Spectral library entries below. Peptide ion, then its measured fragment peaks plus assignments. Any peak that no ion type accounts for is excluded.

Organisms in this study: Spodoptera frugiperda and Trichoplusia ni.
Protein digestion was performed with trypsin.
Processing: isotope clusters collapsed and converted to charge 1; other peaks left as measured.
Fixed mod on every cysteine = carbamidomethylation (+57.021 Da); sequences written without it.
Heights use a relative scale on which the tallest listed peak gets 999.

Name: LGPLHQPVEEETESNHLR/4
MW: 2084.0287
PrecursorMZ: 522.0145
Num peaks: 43
143.118 113 a2
155.081 30 int(GP)
169.134 145 int(PV-CO)
171.113 175 b2
175.119 152 y1
197.129 85 int(PV)
213.087 70 int(ET-H2O)
231.097 130 int(ET)
241.082 113 int(EE-H2O)
259.092 111 int(EE)
266.126 165 int(HQ)
288.203 138 y2
348.204 100 int(PLH)
405.226 84 int(GPLH)
425.262 149 y3
476.263 243 int(PLHQ)
518.311 28 b5
539.306 169 y4
568.934 134 y14^3
626.338 757 y5
646.371 208 b6
711.344 94 y12-H2O^2
711.826 24 y12-NH3^2
737.370 50 y6-H2O
738.357 54 y6-NH3
755.380 543 y6
775.371 71 y13-H2O^2
852.902 67 y14^2
856.428 999 y7
967.460 253 y8-H2O
968.448 50 y8-NH3
985.469 499 y8
1096.502 291 y9-H2O
1114.514 507 y9
1225.547 491 y10-H2O
1243.557 642 y10
1439.678 958 y12
1550.719 296 y13-NH3
1567.750 78 y13
1897.924 46 y16-NH3
1914.938 323 y16
1953.939 258 y17-H2O
1971.955 807 y17
Est. probability: 99%

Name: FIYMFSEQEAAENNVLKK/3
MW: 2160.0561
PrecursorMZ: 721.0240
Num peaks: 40
120.081 872 imm F
129.102 90 y1-H2O
130.086 16 y1-NH3
136.076 297 imm Y
147.113 74 y1
233.165 999 a2
235.108 37 int(FS)
240.100 25 int(EQ-H2O)
251.122 42 int(MF-CO)
258.109 34 int(EQ)
261.160 376 b2
267.116 237 int(YM-CO)
275.208 127 y2
277.155 34 int(IY)
279.115 34 int(MF)
295.112 207 int(YM)
327.130 71 int(SEQ-H2O)
328.164 23 int(NNV)
345.142 23 int(SEQ)
388.294 90 y3
424.225 101 b3
442.178 28 int(YMF)
487.366 28 y4
686.855 29 y12^2
715.449 93 y6
795.398 36 y14-NH3^2
844.499 191 y7
915.531 361 y8
942.453 34 y16-NH3^2
986.568 472 y9
1097.598 35 y10-H2O
1115.604 562 y10
1225.650 53 y11-H2O
1226.645 78 y11-NH3
1243.666 157 y11
1372.709 74 y12
1459.741 344 y13
1606.810 527 y14
1737.855 86 y15
1900.911 482 y16
Est. probability: 99%

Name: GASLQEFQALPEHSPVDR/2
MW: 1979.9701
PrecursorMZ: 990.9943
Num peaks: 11
175.119 64 y1
216.097 63 b3
311.176 51 b4-H2O
486.267 62 y4
573.302 76 y5
936.458 999 y8
1049.548 201 y9
1120.571 342 y10
1248.631 188 y11
1395.703 170 y12
1524.740 48 y13
Est. probability: 99%